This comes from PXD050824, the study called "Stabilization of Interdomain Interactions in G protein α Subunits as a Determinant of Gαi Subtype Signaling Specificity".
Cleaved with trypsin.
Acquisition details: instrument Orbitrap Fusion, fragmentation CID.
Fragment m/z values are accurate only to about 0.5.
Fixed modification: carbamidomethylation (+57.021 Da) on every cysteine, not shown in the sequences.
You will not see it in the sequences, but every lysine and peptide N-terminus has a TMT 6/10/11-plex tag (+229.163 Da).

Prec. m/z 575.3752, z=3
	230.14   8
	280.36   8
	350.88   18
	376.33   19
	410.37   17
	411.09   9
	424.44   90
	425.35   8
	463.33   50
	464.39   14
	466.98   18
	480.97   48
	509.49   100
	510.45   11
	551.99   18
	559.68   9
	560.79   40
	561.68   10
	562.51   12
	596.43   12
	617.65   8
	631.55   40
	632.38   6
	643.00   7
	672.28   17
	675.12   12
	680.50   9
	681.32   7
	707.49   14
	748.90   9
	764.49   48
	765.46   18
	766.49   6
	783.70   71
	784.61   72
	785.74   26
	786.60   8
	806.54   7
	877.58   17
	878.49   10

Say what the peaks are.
{"y1": 376.33, "y2": 463.33, "y4": 707.49, "y5": 764.49, "y6": 877.58, "b2^2": 350.88, "b3^2": 424.44, "b4^2": 480.97, "b5^2": 509.49, "b7^2": 631.55, "b8^2": 675.12, "y2 iso1": 464.39, "y5 iso1": 765.46, "y6 iso1": 878.49}

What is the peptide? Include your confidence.
KLFIGMISK
Probability: 99%
Other contenders: n/a

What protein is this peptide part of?
CUGBP Elav-like family member 1 (CELF1, Q92879), residues 109 to 117.

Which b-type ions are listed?
b2, b3, b4, b5, b7 and b8.

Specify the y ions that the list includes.
y1, y2, y4, y5 and y6.

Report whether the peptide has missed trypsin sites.
After K1; 1 in total.